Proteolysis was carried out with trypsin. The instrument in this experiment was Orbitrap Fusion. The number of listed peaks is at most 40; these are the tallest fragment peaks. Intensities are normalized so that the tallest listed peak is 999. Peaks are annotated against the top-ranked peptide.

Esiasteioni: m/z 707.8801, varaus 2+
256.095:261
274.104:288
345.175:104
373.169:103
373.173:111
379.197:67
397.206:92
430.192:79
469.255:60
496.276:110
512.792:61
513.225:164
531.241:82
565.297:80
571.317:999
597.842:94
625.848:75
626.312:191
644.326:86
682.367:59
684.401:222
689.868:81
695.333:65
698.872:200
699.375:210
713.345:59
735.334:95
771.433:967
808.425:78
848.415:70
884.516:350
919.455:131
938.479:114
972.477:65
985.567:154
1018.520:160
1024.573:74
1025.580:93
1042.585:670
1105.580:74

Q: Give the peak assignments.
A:
* 256.095 = b3-H2O+
* 274.104 = b3+
* 345.175 = a4+
* 373.173 = b4+
* 397.206 = int. IPDA
* 430.192 = b5+
* 512.792 = y10-H2O++
* 513.225 = b6-H2O+
* 531.241 = b6+
* 571.317 = y5+
* 597.842 = y12-H2O++
* 626.312 = b7-H2O+
* 644.326 = b7+
* 684.401 = y6+
* 698.872 = precursor-H2O++
* 699.375 = precursor-NH3++
* 713.345 = b8-H2O+
* 771.433 = y7+
* 884.516 = y8+
* 985.567 = y9+
* 1024.573 = y10-H2O+
* 1025.580 = y10-H2O+ 13C
* 1042.585 = y10+

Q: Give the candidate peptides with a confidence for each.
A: {"DSAVGTLSIPDALR": "99%"}

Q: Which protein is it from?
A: Aldehyde dehydrogenase (NU08_0214, A0A444W4F7, Flavobacterium anhuiense), residues 475 to 488 (other genes whose proteins hold it: 1).